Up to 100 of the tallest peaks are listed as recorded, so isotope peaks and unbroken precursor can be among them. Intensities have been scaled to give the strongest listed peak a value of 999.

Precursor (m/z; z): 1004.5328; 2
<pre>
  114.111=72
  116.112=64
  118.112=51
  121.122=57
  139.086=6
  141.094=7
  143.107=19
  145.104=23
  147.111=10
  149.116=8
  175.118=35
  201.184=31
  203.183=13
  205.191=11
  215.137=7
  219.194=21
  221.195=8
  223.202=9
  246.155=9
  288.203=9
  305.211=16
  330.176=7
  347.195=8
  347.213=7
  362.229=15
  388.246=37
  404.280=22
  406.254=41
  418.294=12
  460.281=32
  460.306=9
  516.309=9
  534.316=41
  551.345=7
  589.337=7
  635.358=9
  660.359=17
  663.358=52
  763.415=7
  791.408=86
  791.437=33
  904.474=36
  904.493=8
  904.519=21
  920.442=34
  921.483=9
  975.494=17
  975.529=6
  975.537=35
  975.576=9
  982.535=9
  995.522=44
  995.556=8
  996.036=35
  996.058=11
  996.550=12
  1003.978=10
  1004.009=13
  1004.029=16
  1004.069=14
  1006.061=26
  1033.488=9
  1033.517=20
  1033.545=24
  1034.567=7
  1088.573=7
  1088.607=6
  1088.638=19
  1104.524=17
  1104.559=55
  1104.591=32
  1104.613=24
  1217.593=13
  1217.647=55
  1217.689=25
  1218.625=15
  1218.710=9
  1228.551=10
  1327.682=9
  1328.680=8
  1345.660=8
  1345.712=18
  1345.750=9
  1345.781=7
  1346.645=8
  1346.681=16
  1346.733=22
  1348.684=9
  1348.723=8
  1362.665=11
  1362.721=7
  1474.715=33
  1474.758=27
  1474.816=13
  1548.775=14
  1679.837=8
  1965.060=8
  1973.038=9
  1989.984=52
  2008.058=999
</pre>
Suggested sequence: (itraq8)-TQEQLALEMAELTAR [almost certain]
Modifications: an iTRAQ 8-plex tag on the N-terminus
Chemical formula: C78[13C]7H146N23[15N]O29S
Monoisotopic mass: 2007.0613 Da
Share of listed intensity explained: 68%
Bonds covered: 14 of 14
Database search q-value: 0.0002
Protein match: FERM domain-containing protein (MSN, A0ABI7X2K5)
Position in protein: 489-503
Taxon: Felis catus
Peak assignments: 114.111 -> reporter, 116.112 -> reporter, 118.112 -> reporter, 121.122 -> reporter, 175.118 -> y1, 246.155 -> y2, 305.211 -> tag ion, 330.176 -> y3-NH3, 347.195 -> y3, 406.254 -> b1, 460.281 -> y4, 516.309 -> b2-H2O, 534.316 -> b2, 589.337 -> y5, 635.358 -> a3, 660.359 -> y6, 663.358 -> b3, 791.408 -> b4, 904.519 -> b5, 920.442 -> y8, 975.537 -> b6, 995.522 -> prec-H2O++, 996.036 -> prec-NH3++, 1033.545 -> y9, 1088.638 -> b7, 1104.559 -> y10, 1217.647 -> b8, 1327.682 -> y12-H2O, 1328.680 -> y12-H2O iso1, 1345.712 -> y12, 1348.684 -> b9, 1474.758 -> y13, 1548.775 -> b11, 2008.058 -> prec

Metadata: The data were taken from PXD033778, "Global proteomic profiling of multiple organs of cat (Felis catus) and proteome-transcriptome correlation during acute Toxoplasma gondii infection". The sample under study is from Felis catus. The sample: time: 7 days post-infection. Digestion was done with trypsin. The mass spectrometer was TripleTOF 5600.